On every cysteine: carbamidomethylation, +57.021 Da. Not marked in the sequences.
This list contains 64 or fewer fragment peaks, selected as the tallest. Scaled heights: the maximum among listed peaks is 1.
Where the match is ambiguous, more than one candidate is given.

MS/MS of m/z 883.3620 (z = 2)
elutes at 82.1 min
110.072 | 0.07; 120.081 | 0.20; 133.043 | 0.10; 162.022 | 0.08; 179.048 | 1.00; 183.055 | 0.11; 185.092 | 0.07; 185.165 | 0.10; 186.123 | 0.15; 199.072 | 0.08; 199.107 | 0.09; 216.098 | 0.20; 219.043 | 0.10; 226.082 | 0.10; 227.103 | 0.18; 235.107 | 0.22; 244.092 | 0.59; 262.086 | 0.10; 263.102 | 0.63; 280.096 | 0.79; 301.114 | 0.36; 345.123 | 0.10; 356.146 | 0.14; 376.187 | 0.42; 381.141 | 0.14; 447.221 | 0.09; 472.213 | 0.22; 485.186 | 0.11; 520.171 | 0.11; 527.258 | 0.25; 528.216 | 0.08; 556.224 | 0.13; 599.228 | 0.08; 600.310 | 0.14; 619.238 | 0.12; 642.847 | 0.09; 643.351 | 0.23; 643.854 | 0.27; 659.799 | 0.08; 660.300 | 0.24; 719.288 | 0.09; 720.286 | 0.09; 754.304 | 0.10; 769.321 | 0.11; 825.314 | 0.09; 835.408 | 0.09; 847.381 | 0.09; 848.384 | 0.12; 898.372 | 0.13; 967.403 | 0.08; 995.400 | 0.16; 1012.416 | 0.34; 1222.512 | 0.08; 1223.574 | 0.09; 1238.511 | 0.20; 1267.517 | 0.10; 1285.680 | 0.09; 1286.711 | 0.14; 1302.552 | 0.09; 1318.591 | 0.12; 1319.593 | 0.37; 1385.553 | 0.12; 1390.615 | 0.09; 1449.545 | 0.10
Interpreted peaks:
  110.072 Imm-H
  120.081 Imm-F
  133.043 Imm-C(cam)
  179.048 y1+
  199.107 int. PE-CO
  216.098 a2+
  226.082 b2-H2O+
  227.103 int. PE
  244.092 b2+
  262.086 y2-H2O+
  280.096 y2+
  301.114 b3+
  381.141 y3+
  528.216 y4+
  754.304 y6+
  898.372 b8+
  1012.416 b9+
  1238.511 b11+
Sequence: NEGIDMTHNPEFTTC (confidence 0.99)
PTMs: only the fixed ones
Elemental formula: C72H108N20O28S2
Theoretical neutral mass: 1764.7083 Da
Explained intensity: 42%
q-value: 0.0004
Protein: Lysine--tRNA ligase (KRS1, Q5ADU2)
Protein positions: 329-343
Organism: Candida albicans
Neutral mass: 1764.709 Da

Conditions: The enzyme used for digestion was trypsin. Fragmentation was carried out by HCD.